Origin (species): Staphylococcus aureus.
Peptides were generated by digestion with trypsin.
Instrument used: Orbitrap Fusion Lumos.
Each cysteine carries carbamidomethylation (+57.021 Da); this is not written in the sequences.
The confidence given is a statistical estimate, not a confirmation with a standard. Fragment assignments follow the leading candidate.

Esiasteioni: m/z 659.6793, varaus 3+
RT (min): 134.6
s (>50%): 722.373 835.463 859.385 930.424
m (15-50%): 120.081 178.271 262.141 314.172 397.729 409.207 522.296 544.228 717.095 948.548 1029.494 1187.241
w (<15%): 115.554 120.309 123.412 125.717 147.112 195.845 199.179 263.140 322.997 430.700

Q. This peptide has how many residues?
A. 18 residues in total.

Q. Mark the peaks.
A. b_8 = 859.385 | y_6 = 722.373 | y_7 = 835.463 | b_9 = 930.424 | y_8 = 948.548 | y_3 = 409.207 | b_5 = 544.228 | b_10 = 1029.494 | internal LAE = 314.172 | y_2 = 262.141 | Imm-F = 120.081 | y_4 = 522.296 | y_1 = 147.112

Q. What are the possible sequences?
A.
* PSEETPFAAVILAEIFDK [99%]

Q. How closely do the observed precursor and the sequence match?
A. By calculation the m/z is 659.6787, which means an error of +0.9 ppm.

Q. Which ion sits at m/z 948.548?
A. The signal at m/z 948.548 corresponds to y_8, namely the last 8 residues (ILAEIFDK), charge 1+.